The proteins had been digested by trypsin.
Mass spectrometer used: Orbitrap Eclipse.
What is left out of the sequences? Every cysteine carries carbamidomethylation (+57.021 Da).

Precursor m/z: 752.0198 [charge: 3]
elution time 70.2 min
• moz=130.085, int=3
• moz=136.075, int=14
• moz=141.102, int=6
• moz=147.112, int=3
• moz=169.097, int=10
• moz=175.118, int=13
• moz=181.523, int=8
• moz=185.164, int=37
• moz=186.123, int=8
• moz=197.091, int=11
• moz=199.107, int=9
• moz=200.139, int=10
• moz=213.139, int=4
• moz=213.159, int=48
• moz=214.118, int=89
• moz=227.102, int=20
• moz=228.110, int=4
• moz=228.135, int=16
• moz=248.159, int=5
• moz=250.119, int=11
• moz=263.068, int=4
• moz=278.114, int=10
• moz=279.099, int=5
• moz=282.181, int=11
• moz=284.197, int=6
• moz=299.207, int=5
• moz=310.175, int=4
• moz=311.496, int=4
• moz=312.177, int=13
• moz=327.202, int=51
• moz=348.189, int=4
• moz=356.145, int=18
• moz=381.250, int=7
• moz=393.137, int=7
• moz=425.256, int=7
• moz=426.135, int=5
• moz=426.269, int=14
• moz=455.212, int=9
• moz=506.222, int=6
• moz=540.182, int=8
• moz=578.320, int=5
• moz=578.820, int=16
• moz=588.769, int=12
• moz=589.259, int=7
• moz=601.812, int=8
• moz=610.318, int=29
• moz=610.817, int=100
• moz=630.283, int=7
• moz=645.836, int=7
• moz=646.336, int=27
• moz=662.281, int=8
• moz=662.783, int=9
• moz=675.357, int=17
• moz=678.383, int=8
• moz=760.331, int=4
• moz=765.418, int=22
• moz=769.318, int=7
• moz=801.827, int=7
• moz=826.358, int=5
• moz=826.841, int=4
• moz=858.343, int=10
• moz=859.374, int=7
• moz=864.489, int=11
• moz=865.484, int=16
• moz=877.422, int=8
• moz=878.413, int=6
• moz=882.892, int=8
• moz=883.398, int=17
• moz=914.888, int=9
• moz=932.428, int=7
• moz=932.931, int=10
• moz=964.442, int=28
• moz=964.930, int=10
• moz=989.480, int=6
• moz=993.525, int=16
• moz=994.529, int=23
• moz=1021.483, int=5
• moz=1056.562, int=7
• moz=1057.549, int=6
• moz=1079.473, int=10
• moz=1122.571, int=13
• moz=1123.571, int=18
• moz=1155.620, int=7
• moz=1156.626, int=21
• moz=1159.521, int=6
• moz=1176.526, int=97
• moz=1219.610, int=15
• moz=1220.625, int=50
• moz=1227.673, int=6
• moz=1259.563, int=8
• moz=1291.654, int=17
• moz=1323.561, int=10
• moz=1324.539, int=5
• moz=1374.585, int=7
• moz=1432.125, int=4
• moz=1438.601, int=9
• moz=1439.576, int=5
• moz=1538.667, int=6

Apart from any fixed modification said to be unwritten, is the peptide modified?
Yes. The peptide carries the following: oxidation on M9.

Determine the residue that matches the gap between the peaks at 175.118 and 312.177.
With a residue mass of 137.059, histidine (H) matches the gap of 137.059.

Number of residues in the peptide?
19 amino acid residues.

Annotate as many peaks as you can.
y1 +R = 175.118, y2 +H = 312.177, y3 +L = 425.256, y3++ = 213.139, y5 +SY = 675.357, y7 +SD = 877.422, y8 +S = 964.442, y9 +D = 1079.473, y10 +P = 1176.526, y10++ = 588.769, y11 +M[+15.9949] = 1323.561, y11++ = 662.281, y12 +D = 1438.601, y14++ +NY = 858.343, y15++ +I = 914.888, b2 +VN = 214.118, b3 +I = 327.202, b4 +V = 426.269, y11-CH4SO = 1259.563, y11-CH4SO++ = 630.283, y12-CH4SO = 1374.585, y15-CH4SO++ = 882.892, b2-NH3 = 197.091, b3-NH3 = 310.175, a2 = 186.123, a3 = 299.207, NYD internal = 393.137, YDM[+15.9949] internal = 426.135, INYD internal = 506.222, immonium Y = 136.075, y11++ M+1 = 662.783

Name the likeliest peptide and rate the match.
VNIVINYDM[+15.9949]PDSSDSYLHR
Posterior probability: 99%
Probably mixed in: VLAPEEVSAM[+15.9949]VLTK (2+, m/z 751.91): y1 = 147.112, b2 = 213.159, y2 = 248.159, b3 = 284.197, b4 = 381.250, y6 = 678.383, y7 = 765.418, y8 = 864.489, y9 = 993.525, y10 = 1122.571